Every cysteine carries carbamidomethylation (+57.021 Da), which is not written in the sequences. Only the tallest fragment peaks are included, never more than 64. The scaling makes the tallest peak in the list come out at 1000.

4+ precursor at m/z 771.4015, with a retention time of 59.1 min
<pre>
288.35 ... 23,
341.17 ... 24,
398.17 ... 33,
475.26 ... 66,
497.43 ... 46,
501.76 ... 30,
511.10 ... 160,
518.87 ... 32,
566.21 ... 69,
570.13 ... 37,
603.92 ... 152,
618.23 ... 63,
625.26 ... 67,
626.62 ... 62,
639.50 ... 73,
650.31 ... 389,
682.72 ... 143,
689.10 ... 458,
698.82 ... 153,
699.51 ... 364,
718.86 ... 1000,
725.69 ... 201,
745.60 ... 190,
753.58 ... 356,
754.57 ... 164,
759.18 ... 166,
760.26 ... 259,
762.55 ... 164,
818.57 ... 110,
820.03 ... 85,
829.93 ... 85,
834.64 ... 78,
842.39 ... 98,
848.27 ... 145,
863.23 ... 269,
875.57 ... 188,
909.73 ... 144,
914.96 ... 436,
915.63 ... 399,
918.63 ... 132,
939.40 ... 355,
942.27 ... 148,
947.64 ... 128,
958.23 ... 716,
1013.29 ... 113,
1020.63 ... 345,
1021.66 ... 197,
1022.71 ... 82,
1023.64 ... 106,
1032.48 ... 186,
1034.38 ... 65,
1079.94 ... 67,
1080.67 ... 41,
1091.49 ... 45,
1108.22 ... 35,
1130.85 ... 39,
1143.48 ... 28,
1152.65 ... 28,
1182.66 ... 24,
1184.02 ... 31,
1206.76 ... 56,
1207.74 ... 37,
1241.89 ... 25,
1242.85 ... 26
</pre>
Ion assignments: 760.26: y8, 1020.63: y10, 1206.76: y11, 603.92: y11^2, 820.03: y23^3, 914.96: y26^3, 341.17: b3, 398.17: b4, 497.43: b5, 753.58: b14^2, 939.40: b18^2, 1032.48: b19^2, 1080.67: b20^2, 689.10: b13^2 or y7, 1021.66: y10 M+1, 1207.74: y11 M+1
ID: VIKGVEVTVGHEQEEGGKWPYAGTAEAIK, 0.99
Mods: none
Theoretical neutral mass: 3081.5771 Da
Bond coverage: 9 of 28
Measured neutral mass: 3081.577 Da

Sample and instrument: The runs appear to be MaxQuant result tables from an Orbitrap Elite acquisition labelled 'Sol', possibly a soluble fraction, numbered 2 to 6. The proteins underwent trypsin digestion. Expect fragment mass errors of up to 0.5 m/z.